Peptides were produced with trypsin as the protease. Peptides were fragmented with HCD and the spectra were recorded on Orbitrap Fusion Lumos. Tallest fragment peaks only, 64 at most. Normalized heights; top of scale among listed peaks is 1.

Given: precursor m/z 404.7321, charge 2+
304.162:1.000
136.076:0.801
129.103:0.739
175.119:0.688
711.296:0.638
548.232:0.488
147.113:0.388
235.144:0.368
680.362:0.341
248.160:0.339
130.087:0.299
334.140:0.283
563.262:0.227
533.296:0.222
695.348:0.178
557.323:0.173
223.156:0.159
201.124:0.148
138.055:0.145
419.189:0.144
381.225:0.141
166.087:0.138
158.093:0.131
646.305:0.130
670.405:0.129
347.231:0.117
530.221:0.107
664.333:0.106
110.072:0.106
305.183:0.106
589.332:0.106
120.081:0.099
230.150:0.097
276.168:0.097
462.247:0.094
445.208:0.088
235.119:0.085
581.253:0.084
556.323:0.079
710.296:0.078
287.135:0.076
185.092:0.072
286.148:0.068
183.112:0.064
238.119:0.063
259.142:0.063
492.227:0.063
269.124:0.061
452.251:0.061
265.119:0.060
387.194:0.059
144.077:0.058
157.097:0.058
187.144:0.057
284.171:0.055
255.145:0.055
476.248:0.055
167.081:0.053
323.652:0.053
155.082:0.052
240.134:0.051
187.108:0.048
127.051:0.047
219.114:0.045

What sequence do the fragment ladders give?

The 2+ precursor ion, m/z 404.7321, has neutral mass 807.450 Da.

Take water plus a proton (19.018) as the start and read the y series from the C-terminus:
y1 147.113: +128.095 = K
y2 248.160: +101.047 = T
y3 347.231: +99.071 = V
y4 462.247: +115.016 = D
y5 533.296: +71.049 = A
y6 680.362: +147.066 = F
Step from the final y ion to the whole peptide (MH+): 128.09 = K

matched_peptide = KFADVTK; calculated_mass = 807.449 Da.

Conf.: very strong, 99%
Identified fragments:
imm. F: 120.081
y1-H2O: 129.103
y1-NH3: 130.087
y1: 147.113
y2-H2O: 230.150
y2: 248.160
b2-NH3: 259.142
b2: 276.168
y3: 347.231
b4-NH3: 445.208
y4: 462.247
y5: 533.296
y6: 680.362